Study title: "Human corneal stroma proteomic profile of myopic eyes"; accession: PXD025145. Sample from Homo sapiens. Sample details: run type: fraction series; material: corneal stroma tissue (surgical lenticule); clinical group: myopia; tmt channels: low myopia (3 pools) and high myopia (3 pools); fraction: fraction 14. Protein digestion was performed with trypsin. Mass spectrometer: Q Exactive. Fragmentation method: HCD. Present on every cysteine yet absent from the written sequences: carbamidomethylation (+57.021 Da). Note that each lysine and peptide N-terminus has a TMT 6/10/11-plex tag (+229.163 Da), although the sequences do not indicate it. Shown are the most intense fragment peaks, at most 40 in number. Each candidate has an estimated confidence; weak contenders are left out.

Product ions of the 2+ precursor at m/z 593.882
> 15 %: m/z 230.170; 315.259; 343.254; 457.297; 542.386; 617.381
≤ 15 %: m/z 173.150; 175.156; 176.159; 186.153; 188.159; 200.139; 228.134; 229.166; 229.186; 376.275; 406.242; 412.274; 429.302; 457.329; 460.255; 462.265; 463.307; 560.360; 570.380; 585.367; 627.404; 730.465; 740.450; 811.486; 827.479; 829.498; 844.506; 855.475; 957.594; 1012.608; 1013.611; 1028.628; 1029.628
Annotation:
* 376.28 = y1
* 463.31 = y2
* 560.36 = y3
* 617.38 = y4
* 730.47 = y5
* 844.51 = y6
* 343.25 = b1
* 457.30 = b2
* 570.38 = b3
* 627.40 = b4
* 811.49 = b6
* 827.48 = y6-NH3
* 315.26 = a1
* 429.30 = a2
* 542.39 = a3
* 585.37 = p-NH3 2+
* 200.14 = int. NI-CO
* 228.13 = int. NI
* 230.17 = whole tag
Best match: LNIGPSK, confident, 99%
PTMs: only the fixed ones; Theoretical neutral mass: 1185.7487 Da; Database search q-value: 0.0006; Residues the ladder does not order: none